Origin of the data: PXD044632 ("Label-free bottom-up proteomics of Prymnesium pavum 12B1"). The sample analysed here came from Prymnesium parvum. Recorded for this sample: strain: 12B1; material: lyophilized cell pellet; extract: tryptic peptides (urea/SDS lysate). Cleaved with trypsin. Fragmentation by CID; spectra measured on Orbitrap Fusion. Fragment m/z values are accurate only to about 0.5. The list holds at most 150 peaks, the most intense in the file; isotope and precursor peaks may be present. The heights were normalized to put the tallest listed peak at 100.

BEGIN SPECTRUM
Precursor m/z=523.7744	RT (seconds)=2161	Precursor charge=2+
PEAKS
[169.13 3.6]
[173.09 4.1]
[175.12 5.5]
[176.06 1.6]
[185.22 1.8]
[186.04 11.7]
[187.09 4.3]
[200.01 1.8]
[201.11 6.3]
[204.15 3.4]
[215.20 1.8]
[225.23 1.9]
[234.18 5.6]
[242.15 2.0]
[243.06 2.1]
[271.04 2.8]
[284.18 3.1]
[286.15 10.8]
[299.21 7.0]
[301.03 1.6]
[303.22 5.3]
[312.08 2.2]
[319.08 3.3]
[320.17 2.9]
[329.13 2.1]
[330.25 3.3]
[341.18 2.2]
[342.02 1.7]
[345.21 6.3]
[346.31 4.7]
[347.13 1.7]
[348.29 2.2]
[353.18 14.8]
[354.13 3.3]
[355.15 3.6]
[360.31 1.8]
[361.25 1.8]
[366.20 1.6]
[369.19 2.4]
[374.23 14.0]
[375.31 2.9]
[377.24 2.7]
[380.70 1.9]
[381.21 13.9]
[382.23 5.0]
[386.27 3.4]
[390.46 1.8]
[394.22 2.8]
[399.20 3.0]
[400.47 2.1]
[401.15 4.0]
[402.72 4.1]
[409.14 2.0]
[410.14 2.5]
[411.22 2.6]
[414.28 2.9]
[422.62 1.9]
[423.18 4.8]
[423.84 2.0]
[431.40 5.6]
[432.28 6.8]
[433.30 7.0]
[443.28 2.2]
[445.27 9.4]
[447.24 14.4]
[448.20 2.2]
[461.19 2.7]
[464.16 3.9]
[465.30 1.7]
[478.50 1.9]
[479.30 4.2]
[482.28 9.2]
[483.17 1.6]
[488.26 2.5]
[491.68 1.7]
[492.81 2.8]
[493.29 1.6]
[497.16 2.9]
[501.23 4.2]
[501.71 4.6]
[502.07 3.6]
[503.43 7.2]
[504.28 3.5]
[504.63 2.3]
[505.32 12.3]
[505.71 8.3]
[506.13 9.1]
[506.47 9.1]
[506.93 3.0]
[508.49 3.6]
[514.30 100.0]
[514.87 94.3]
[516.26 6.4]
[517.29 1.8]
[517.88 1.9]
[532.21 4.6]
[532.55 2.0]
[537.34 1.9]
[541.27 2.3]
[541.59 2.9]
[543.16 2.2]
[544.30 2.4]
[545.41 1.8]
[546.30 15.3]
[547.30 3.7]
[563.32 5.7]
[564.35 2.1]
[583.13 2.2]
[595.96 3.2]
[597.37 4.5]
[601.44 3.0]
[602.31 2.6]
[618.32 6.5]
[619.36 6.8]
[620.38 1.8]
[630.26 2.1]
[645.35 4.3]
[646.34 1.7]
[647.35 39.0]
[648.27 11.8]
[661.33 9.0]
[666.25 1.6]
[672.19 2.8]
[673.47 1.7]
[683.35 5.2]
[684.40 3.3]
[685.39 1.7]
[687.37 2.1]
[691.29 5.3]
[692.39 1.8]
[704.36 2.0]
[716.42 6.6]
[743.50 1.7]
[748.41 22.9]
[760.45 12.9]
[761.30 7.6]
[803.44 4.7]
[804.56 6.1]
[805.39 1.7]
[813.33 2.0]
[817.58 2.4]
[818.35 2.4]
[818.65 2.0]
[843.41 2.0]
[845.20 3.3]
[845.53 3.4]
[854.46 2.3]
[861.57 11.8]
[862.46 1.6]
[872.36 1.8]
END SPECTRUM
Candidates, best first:
- ANLSEANLSK, 99%
Modifications: none | Monoisotopic mass: 1045.5404 Da | Precursor error: -5.9 ppm | Backbone bonds with an ion: 5 of 9 | Taxon: Prymnesium parvum | Order not fixed by the main ion series: A1-N2, E5-A6, N7-L8, S9-K10
What each peak is: 169.13 (b2-NH3) | 186.04 (b2) | 234.18 (y2) | 299.21 (b3) | 369.19 (b4-NH3) | 386.27 (b4) | 443.28 (y4-H2O) | 461.19 (y4) | 514.87 (parent-H2O(2+)) | 661.33 (y6) | 683.35 (b7-NH3) | 748.41 (y7) | 813.33 (b8) | 861.57 (y8) | 862.46 (y8+i)